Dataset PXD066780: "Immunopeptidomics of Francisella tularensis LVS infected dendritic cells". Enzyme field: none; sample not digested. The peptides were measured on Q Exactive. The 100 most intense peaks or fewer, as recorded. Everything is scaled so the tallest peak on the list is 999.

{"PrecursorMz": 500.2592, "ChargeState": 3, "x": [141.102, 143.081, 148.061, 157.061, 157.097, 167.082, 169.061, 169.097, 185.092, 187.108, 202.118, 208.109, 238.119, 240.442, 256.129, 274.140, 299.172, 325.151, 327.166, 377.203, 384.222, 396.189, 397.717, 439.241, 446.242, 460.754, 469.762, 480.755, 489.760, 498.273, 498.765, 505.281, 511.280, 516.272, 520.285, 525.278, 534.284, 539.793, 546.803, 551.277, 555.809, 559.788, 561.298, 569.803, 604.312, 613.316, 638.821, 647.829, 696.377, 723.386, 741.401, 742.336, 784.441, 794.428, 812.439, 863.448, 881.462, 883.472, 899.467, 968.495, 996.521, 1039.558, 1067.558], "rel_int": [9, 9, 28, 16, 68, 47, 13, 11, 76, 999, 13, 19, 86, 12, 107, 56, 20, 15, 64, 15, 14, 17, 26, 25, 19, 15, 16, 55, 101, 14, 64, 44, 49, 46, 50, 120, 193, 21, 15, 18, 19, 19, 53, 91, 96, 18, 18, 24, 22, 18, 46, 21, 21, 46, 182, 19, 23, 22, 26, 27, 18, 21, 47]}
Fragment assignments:
- 143.08: AA internal
- 157.10: PS-28 internal
- 167.08: PS-18 internal
- 169.06: b2-18
- 169.10: y2-18
- 185.09: PS internal
- 187.11: y2
- 256.13: y3-18
- 274.14: y3
- 327.17: AAPS internal
- 397.72: b8-18(2+)
- 446.24: b9-18(2+)
- 489.76: b10-18(2+)
- 525.28: b11-18(2+)
- 534.28: b11(2+)
- 569.80: b12(2+)
- 604.31: b13-18(2+)
- 613.32: b13(2+)
- 647.83: b14-18(2+)
- 723.39: b7-18
- 741.40: b7
- 784.44: a8
- 794.43: b8-18
- 812.44: b8
- 996.52: b10
- 1039.56: a11
- 1067.56: b11
Matches:
#1 EGKQRAAAPSAASSPA	0.90
Elemental formula: C61H103N21O23
Intensity explained: 72%
Bond coverage: 7 of 15
From protein: Golgb1 protein (Golgb1, B2RWW2)
Order not shown by the fragments: E1-A7, P9-S10, P15-A16